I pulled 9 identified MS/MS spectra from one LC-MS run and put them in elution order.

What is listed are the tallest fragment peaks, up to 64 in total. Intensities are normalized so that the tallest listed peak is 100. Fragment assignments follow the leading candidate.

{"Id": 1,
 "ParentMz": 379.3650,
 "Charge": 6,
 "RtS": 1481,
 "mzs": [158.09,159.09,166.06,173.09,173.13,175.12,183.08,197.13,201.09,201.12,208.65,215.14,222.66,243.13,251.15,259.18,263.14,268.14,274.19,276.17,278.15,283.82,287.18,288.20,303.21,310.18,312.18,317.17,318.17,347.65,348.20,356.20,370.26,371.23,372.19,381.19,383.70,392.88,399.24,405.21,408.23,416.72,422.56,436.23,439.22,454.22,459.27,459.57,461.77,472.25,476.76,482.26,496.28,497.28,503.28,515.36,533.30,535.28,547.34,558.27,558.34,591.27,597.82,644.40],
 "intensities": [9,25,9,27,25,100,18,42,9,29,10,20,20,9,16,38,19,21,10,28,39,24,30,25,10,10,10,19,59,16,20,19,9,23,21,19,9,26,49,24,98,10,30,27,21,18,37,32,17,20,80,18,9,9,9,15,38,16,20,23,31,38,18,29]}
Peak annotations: 158.09: y1-NH3, 175.12: y1, 222.66: y3++, 288.20: y2, 318.17: y8+++, 408.23: y7++, 422.56: y11+++, 436.23: int. LHAN, 439.22: b7++, 476.76: y8++, 533.30: y9++, 597.82: y10++
Top hit: HQKHQAFEAELHANADRIR [99%]
Elemental formula: C97H151N35O29; Calculated mass: 2270.1417 Da; Intensity explained: 33%; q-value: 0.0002

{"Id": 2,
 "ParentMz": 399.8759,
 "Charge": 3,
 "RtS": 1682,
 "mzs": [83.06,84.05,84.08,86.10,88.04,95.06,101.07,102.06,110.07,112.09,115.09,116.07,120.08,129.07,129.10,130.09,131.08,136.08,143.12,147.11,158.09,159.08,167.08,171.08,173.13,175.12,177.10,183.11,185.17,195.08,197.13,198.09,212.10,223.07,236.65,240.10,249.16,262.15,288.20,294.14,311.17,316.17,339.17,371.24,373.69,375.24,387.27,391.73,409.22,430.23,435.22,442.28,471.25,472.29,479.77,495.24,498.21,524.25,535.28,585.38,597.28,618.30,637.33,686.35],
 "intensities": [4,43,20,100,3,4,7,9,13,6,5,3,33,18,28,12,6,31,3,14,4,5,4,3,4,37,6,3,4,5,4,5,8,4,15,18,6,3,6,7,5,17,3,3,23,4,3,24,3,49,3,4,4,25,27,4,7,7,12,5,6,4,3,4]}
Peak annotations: 84.05: a1, 86.10: imm(L/I), 88.04: imm(D), 101.07: imm(Q), 110.07: imm(H), 112.09: imm(R-NH3), 136.08: imm(Y), 158.09: y1-NH3, 175.12: y1, 212.10: a2, 223.07: b2-NH3, 240.10: b2, 311.17: a3, 316.17: y4++, 339.17: b3, 373.69: y5++, 430.23: y6++, 435.22: b4-NH3, 471.25: y7-NH3++, 479.77: y7++, 535.28: y8-NH3++
Top hit: (-17.03)-QQVLDRYHR [99%]
Elemental formula: C52H80N18O15; Calculated mass: 1196.6051 Da; Intensity explained: 55%; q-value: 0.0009

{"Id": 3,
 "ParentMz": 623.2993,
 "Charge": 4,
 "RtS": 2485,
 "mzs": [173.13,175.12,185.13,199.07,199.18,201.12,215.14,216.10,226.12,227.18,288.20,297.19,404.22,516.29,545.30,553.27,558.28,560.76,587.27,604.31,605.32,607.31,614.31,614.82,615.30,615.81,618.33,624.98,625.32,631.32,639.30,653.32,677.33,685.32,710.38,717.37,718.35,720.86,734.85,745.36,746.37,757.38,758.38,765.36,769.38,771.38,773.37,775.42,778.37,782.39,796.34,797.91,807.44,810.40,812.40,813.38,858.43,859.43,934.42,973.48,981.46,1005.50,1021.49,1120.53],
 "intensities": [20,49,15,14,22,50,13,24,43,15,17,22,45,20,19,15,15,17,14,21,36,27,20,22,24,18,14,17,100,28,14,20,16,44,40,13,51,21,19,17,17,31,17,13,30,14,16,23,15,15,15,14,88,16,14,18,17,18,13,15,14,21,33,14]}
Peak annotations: 175.12: y1, 288.20: y2, 516.29: y4, 560.76: y10++, 631.32: y5, 685.32: b11++, 718.35: y6, 734.85: b12++, 778.37: b13++, 810.40: b6, 934.42: y8, 1120.53: y10
Top hit: TTQWHRPSLM(+15.99)DVSSESDNNIR via the M+1 peak [85%] / anything else [15%]
Elemental formula: C102H161N33O38S; Calculated mass: 2488.1401 Da; Intensity explained: 20%

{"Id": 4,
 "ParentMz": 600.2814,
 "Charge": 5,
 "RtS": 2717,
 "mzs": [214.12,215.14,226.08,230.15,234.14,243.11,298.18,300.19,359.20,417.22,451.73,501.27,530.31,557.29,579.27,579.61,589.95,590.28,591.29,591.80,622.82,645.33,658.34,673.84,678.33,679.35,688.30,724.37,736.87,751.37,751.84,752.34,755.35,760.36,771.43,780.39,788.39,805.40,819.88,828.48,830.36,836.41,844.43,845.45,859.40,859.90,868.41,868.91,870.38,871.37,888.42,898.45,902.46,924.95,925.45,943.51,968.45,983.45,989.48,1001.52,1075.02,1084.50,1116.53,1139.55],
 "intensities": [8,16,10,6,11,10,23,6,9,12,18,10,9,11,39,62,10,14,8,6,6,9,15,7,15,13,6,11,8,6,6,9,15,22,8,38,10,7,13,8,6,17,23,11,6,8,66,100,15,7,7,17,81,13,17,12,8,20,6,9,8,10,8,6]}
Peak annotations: 214.12: b2, 359.20: y3, 591.29: y10-H2O++, 673.84: y11++, 678.33: y19+++, 724.37: y12++, 751.37: y13-NH3++, 788.39: y14++, 924.95: y17++, 925.45: y17++ M+1, 968.45: y18++
Top hit: NVLDSSSDFPSSGEGATFTQSHHHLPSR [90%]
Elemental formula: C127H189N39O46; Calculated mass: 2996.3649 Da; Intensity explained: 11%; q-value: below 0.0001; Protein match: Calmodulin-regulated spectrin-associated protein 2 (CAMSAP2, Q08AD1); Residues: 370-397

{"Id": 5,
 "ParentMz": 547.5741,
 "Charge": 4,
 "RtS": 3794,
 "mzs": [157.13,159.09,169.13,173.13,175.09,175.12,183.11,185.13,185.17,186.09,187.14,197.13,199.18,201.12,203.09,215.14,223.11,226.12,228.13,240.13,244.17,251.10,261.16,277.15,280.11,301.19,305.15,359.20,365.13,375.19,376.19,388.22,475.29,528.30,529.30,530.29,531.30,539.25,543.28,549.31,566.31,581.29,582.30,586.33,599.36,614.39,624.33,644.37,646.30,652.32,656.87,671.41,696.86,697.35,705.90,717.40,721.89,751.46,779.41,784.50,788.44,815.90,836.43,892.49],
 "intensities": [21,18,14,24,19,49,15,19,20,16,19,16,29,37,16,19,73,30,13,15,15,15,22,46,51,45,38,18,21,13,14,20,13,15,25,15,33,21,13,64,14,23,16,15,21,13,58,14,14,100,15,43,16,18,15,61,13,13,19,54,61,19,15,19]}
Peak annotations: 261.16: y2, 375.19: b7++, 475.29: y4, 581.29: b5, 624.33: a6, 652.32: b6, 671.41: y6, 784.50: y7
Top hit: FRYGGAPQALTLKLPVTINK [90%]
Elemental formula: C102H167N27O26; Calculated mass: 2186.2576 Da; Intensity explained: 20%; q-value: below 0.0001; Protein match: AP-2 complex subunit alpha-1 (AP2A1, O95782); Residues: 844-863

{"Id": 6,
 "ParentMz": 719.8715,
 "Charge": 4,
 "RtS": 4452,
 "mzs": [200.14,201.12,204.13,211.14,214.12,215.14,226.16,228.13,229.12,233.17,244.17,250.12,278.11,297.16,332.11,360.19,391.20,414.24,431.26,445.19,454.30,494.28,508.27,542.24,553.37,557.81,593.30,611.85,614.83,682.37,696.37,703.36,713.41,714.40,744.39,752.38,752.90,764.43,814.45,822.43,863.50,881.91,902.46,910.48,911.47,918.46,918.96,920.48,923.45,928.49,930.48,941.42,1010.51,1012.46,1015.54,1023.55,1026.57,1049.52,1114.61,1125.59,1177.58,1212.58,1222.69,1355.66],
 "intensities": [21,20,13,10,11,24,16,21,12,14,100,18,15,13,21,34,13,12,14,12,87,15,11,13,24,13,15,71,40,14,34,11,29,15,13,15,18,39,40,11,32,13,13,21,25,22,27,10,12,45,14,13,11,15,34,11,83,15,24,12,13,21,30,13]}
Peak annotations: 200.14: int. LN-CO, 201.12: int. VE-CO, 211.14: int. PL, 214.12: int. VN, 215.14: int. LT, 226.16: y2-H2O, 228.13: int. LN, 229.12: int. VE, 244.17: y2, 250.12: int. NY-CO, 278.11: int. NY, 332.11: int. TDD, 391.20: int. NYL, 414.24: b4, 445.19: int. LTDD, 454.30: y4, 508.27: b10++, 553.37: y5, 557.81: b11++, 614.83: b12++, 696.37: b13++, 713.41: y6, 744.39: b7, 752.90: b14++, 814.45: y7, 902.46: b9, 910.48: y8-H2O, 911.47: y8-NH3, 918.46: b17++, 918.96: b17++ M+1, 928.49: y8, 1015.54: b10, 1023.55: y9-H2O, 1114.61: b11, 1355.66: y12-NH3
Top hit: GKVEKDSTGLVNYLTDDLNTC(+57.02)VPLPK [99%]
Elemental formula: C125H206N32O43S; Calculated mass: 2875.4637 Da; Intensity explained: 59%; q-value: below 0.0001; Protein match: Ankyrin-2 (ANK2, Q01484); Residues: 1627-1652

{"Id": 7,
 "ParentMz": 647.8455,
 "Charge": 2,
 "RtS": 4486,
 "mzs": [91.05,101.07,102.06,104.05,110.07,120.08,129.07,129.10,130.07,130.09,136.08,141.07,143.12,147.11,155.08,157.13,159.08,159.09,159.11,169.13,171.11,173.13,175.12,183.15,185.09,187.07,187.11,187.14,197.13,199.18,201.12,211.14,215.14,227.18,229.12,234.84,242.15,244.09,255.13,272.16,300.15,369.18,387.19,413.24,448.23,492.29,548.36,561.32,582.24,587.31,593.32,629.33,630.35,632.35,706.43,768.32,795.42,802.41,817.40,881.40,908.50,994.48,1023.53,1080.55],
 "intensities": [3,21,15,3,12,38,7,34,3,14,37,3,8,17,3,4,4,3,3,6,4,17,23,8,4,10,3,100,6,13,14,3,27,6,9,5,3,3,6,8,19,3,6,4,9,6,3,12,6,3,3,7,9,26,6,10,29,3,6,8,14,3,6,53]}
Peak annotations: 136.08: imm(Y), 143.12: int. LG-CO, 159.09: imm(W), 171.11: int. LG, 173.13: int. IS-CO, 175.12: y1, 187.14: a2, 197.13: b2-H2O, 201.12: int. IS, 215.14: b2, 229.12: int. DL, 272.16: b3, 369.18: b4-H2O, 387.19: b4, 448.23: y3, 561.32: y4, 632.35: y5, 795.42: y6, 908.50: y7, 1023.53: y8, 1080.55: y9
Top hit: TLGDLYAISWR [99%]
Elemental formula: C60H91N15O17; Calculated mass: 1293.6717 Da; Intensity explained: 54%; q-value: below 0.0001; Protein match: SH3 and PX domain-containing protein 2B (Sh3pxd2b, A0A5F8MPP7); Residues: 239-249

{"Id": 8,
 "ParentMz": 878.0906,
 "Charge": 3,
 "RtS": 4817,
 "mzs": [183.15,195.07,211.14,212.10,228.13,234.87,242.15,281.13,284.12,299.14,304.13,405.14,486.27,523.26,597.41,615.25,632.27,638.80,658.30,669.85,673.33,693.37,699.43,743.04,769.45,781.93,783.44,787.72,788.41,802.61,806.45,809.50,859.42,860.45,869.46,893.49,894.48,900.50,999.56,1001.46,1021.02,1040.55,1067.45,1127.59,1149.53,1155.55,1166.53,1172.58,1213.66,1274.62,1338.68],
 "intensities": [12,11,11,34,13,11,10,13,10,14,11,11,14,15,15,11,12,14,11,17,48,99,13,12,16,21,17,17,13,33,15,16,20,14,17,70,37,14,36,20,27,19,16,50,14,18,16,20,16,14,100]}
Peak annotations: 281.13: int. PNS-H2O, 299.14: int. PNS, 304.13: b3-H2O, 405.14: int. QM(+15.99)E, 523.26: y4, 669.85: y12++, 693.37: y6, 806.45: y7, 893.49: y8, 1040.55: y9, 1067.45: b10, 1127.59: y10, 1166.53: b11, 1338.68: y12
Top hit: SSFGGVQM(+15.99)EQVQPNSFSLGIFNSR [90%]
Elemental formula: C114H174N32O38S; Calculated mass: 2631.2388 Da; Intensity explained: 41%; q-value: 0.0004; Protein match: Immunoglobulin superfamily member 3 (IGSF3, O75054); Residues: 479-502

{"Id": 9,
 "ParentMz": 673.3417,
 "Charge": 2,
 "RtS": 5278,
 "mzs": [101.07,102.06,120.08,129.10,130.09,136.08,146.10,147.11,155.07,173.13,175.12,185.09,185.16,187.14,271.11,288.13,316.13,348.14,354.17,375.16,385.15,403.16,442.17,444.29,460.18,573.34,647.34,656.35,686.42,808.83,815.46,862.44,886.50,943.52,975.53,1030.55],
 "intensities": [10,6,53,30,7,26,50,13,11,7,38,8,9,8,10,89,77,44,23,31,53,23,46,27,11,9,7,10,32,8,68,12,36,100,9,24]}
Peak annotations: 175.12: y1, 185.09: int. PS, 288.13: a3, 316.13: b3, 385.15: b4-H2O, 403.16: b4, 442.17: b5-H2O, 460.18: b5, 886.50: y8, 943.52: y9, 1030.55: y10
Top hit: M(+15.99)APSGPGSSARRR [90%]
Elemental formula: C52H92N22O18S; Calculated mass: 1344.6681 Da; Intensity explained: 49%; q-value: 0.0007; Protein match: Palmitoyltransferase ZDHHC2 (ZDHHC2, Q9UIJ5); Residues: 1-13

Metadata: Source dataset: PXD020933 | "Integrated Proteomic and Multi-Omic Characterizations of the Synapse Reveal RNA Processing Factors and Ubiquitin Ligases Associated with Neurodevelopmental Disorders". Organisms in this study: Homo sapiens and Mus musculus. PSD fractionation (sucrose/Triton/deoxycholate) or antibody immunoprecipitation from cortex lysate; SDS-PAGE, gel slices trypsin-digested, peptides extracted, stage-tip desalting; nanoLC (EASY-nLC1200) on Q Exactive Plus Orbitrap. Conditions of this sample: strain: hiPSC-derived induced neurons; material: induced neurons; time: 3 weeks; extract: postsynaptic density fraction. The peptides result from digestion with trypsin. Tandem mass spectra were obtained by HCD.